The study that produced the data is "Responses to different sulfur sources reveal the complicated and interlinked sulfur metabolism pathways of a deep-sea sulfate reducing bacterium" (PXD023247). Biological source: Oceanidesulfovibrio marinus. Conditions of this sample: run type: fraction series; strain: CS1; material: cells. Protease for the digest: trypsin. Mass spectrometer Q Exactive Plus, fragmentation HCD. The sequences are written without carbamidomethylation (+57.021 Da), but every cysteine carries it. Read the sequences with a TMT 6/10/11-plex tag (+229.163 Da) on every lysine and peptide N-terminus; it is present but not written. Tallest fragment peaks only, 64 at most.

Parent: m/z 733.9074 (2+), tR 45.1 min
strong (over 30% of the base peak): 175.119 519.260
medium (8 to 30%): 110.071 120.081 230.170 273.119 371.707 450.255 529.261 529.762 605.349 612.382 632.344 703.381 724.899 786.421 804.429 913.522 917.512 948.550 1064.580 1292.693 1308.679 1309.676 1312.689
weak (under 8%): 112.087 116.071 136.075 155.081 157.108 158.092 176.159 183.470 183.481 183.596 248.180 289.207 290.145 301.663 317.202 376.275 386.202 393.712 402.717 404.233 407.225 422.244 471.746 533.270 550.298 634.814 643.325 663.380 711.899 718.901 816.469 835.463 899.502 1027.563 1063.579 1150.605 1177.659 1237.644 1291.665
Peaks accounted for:
112.09: imm R-17
120.08: imm F
157.11: y1-18
158.09: y1-17
175.12: y1
230.17: intact tag
273.12: y2-17
289.21: a1
290.15: y2
317.20: b1
386.20: y3-17
404.23: b2
519.26: b3
533.27: y4-17
550.30: y4
632.34: b4
663.38: y5
703.38: b5
724.90: p-18(2+)
786.42: b6-18
804.43: b6
835.46: y7
899.50: b7-18
917.51: b7
948.55: y8
1063.58: y9
1064.58: b8
1150.61: y10
1177.66: b9
1292.69: b10
Candidates, best first:
1. SSDIATIFIDR 0.99
Modifications: only the fixed ones; Elemental formula: C62[13C]4H108N15[15N]O21; Precursor mass error: +1.6 ppm; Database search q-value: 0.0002; Neutral mass: 1465.800 Da
Likely co-fragmented peptide: FIDHAEDLNPGFPVVAAR [z=3] - b3 605.35, y6 612.38, y8 816.47, y9 913.52, y10 1027.56